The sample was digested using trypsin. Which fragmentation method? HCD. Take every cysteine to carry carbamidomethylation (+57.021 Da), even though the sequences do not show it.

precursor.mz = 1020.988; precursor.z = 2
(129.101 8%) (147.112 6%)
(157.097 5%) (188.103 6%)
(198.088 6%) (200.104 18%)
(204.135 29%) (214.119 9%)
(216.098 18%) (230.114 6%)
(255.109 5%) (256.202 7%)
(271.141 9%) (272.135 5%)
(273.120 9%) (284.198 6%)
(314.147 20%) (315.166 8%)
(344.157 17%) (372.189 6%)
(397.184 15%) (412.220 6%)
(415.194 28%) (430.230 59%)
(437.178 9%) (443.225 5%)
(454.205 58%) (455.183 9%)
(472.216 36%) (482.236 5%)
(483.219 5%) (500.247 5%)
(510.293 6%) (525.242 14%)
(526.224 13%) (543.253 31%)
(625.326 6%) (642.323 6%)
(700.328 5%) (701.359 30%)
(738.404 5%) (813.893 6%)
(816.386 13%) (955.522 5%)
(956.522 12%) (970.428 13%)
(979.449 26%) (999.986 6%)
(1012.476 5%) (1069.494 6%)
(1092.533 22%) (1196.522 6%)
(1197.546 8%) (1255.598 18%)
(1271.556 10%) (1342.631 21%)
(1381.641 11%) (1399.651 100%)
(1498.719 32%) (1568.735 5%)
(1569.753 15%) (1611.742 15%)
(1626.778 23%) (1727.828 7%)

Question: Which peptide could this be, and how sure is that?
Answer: {"[Carbamyl]-GVNTGAVGSYIYDRDPEGK": 0.99}

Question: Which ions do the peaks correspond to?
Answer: 129.101 -> y1-H2O, 147.112 -> y1, 157.097 -> int VG, 188.103 -> int NT-CO, 198.088 -> int NT-H2O, 200.104 -> b2, 204.135 -> y2, 214.119 -> int VN, 216.098 -> int NT, 230.114 -> int TGA, 255.109 -> int NTG-H2O, 272.135 -> int DR, 273.120 -> int NTG, 314.147 -> b3, 315.166 -> y3-H2O, 344.157 -> int NTGA, 372.189 -> int VNTG, 397.184 -> b4-H2O, 412.220 -> y4-H2O, 415.194 -> b4, 430.230 -> y4, 454.205 -> b5-H2O, 472.216 -> b5, 525.242 -> b6-H2O, 526.224 -> b6-NH3, 543.253 -> b6, 642.323 -> b7, 700.328 -> y12++, 701.359 -> y6, 813.893 -> y15++, 816.386 -> y7, 979.449 -> y8, 1012.476 -> precursor-NH3++, 1092.533 -> y9, 1255.598 -> y10, 1342.631 -> y11, 1381.641 -> y12-H2O, 1399.651 -> y12, 1498.719 -> y13, 1569.753 -> y14, 1611.742 -> b15, 1626.778 -> y15, 1727.828 -> y16

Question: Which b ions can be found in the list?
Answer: b2, b3, b4, b5, b6, b7 and b15.

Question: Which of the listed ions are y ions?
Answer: y1, y2, y4, y6, y7, y8, y9, y10, y11, y12, y13, y14, y15 and y16.

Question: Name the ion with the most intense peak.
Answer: m/z 1399.651, ion y12, the last 12 residues (GSYIYDRDPEGK), charge 1+.